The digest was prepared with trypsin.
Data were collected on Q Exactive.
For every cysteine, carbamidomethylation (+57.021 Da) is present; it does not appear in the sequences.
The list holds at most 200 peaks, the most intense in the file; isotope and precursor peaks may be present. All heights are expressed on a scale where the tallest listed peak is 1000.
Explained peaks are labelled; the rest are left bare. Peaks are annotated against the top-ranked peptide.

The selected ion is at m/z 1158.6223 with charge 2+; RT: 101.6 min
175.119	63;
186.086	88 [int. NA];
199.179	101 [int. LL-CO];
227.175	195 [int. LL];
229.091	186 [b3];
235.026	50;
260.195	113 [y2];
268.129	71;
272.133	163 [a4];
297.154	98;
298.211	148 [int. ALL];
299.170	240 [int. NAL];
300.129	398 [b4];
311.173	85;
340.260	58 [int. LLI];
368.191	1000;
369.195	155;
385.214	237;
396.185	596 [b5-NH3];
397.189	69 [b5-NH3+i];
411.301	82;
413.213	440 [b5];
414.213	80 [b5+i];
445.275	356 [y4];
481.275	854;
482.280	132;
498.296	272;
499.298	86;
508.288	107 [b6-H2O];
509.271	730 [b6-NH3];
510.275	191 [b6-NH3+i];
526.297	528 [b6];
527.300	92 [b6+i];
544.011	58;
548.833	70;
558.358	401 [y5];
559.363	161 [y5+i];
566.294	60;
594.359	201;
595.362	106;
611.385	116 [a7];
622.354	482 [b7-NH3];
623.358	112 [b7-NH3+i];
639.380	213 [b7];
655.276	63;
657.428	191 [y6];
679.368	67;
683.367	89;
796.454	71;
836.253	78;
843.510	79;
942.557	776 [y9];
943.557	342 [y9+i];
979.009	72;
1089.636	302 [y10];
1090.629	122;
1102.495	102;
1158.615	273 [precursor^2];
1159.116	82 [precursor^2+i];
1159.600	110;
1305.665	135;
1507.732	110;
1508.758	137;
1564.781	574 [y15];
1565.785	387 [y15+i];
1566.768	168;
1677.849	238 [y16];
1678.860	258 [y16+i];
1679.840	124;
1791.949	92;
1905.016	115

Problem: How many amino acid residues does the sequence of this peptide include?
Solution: It has 23 residues.

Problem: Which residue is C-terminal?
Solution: K, that is, lysine.

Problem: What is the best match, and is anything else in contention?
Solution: GGNALLIIGSDTDFPSTVLGQIK
Certainty: firm, 99%
Could also be: n/a